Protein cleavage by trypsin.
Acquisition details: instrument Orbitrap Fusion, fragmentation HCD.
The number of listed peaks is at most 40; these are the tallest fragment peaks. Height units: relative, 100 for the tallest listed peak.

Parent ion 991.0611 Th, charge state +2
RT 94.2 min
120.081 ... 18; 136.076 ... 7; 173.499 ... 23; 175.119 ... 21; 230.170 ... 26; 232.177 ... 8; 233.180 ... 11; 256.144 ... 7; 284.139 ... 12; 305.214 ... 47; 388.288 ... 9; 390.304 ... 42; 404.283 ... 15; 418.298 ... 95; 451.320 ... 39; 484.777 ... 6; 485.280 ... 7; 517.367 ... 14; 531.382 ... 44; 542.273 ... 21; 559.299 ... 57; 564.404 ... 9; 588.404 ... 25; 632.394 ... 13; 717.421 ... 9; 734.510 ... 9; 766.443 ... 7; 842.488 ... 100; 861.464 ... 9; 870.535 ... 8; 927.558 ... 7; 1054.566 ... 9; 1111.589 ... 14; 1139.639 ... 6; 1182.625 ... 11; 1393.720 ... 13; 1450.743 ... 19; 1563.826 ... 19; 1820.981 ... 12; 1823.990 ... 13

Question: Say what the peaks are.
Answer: 175.119 y1 +R; 559.299 y4 +PWT; 842.488 y7 +GLI; 1054.566 y9 +PD; 1111.589 y10 +G; 1182.625 y11 +A; 1393.720 y13 +PN; 1450.743 y14 +G; 1563.826 y15 +L; 418.298 b1 +(+304.21)-L; 531.382 b2 +L; 588.404 b3 +G; 870.535 b6 +PNA; 927.558 b7 +G; 1139.639 b9 +PD; 542.273 y4-NH3; 390.304 a1; 256.144 int(PW-CO); 284.139 int(PW); 305.214 intact tag

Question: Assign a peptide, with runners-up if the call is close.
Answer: (+304.21)-LLGPNAGPDGLIPWTR
Confidence: near certain